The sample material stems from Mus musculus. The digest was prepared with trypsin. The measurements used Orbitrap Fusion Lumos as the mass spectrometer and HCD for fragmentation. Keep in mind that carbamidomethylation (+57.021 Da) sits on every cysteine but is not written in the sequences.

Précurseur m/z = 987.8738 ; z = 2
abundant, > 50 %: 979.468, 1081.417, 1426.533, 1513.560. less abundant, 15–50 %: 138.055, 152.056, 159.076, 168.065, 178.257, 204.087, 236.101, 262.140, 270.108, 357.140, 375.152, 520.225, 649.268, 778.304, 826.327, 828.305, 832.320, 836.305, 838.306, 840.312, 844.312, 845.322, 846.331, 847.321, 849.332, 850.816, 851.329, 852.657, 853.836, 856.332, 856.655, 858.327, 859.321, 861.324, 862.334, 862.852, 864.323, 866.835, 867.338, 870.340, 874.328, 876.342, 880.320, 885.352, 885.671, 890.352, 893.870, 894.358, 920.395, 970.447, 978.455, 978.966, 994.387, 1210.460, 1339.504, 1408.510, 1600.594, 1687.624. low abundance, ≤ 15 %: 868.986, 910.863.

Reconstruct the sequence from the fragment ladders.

In neutral form, the 2+ precursor at m/z 987.8738 has a mass of 1973.733 Da.

y series (read from the C-terminus; start 19.018, water plus a proton):
y2 262.140: +243.122 = a gap that could be D + K, or R + S
y4 520.225: +258.085 = perhaps E + E
y5 649.268: +129.043 = E
y6 778.304: +129.036 = E
y8 994.387: +216.083 = a gap that could be D + T, or E + S
y9 1081.417: +87.030 = S
y10 1210.460: +129.043 = E
y11 1339.504: +129.044 = E
y12 1426.533: +87.029 = S
y13 1513.560: +87.027 = S
y14 1600.594: +87.034 = S
y15 1687.624: +87.030 = S
MH+ minus the last y ion: 287.12 = a gap that could be T + W

Beginning at a proton (1.007), read the b ions from the N-terminus:
b2 159.076: +158.069 = a gap that could be A + S, or G + T
b4 375.152: +216.076 = a gap that could be D + T, or E + S

Between the cleavages of b 159.076 and y 1687.624, by the precursor mass: 129.05 = E

Sequence with mass gaps: [gap 158.069]ESSSSEES[gap 216.083]EE[gap 258.085][gap 243.122].

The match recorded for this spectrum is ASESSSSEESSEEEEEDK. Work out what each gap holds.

AS accounts for the 158.069 gap (calc. 158.069).
SE accounts for the 216.083 gap (calc. 216.075).
EE accounts for the 258.085 gap (calc. 258.085).
DK accounts for the 243.122 gap (calc. 243.122).
The whole peptide comes to 1973.735 Da, against 1973.733 measured.

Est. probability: 99%
Peaks accounted for:
ion	m/z
y9+	1081.417
y13+	1513.560
y12+	1426.533
y10+	1210.460
y8+	994.387
b3-H2O+	270.108
y11+	1339.504
y6+	778.304
y14+	1600.594
y15++	844.312
y15+	1687.624
y2+	262.140
b4+	375.152
b2+	159.076
y5+	649.268
y4+	520.225
b4-H2O+	357.140
y12-H2O+	1408.510